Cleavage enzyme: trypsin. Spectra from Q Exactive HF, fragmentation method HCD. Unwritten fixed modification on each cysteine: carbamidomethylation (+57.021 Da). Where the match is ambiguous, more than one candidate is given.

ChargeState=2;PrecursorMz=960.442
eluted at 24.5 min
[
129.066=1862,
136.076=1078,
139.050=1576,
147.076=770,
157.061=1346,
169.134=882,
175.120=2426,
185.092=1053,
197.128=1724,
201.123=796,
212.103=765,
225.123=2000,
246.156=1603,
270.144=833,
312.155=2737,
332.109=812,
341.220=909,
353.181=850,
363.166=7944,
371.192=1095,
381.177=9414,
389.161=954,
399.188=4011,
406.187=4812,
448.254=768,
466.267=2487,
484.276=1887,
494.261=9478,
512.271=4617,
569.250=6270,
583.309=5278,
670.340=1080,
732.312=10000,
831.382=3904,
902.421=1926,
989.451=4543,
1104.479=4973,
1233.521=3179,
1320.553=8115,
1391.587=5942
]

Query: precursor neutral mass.
Result 1918.869 Da; calc: (m/z − 1.00728) × 2.

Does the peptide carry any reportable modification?
None.

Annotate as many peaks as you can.
m/z 175.120: y1
m/z 246.156: y2
m/z 406.187: y3
m/z 569.250: y4
m/z 732.312: y5
m/z 831.382: y6
m/z 902.421: y7
m/z 989.451: y8
m/z 1104.479: y9
m/z 1233.521: y10
m/z 1320.553: y11
m/z 1391.587: y12
m/z 389.161: y3-NH3
m/z 225.123: b2-NH3
m/z 312.155: b3-NH3
m/z 399.188: b4-NH3
m/z 512.271: b5-NH3
m/z 583.309: b6-NH3
m/z 670.340: b7-NH3
m/z 201.123: internal LS
m/z 332.109: internal SED
m/z 136.076: imm Y

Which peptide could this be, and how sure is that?
1. QLSSLASEDSAVYYCAR	almost certain

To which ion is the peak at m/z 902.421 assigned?
That peak, m/z 902.421, is y7: the last 7 residues (AVYYCAR), charge 1+.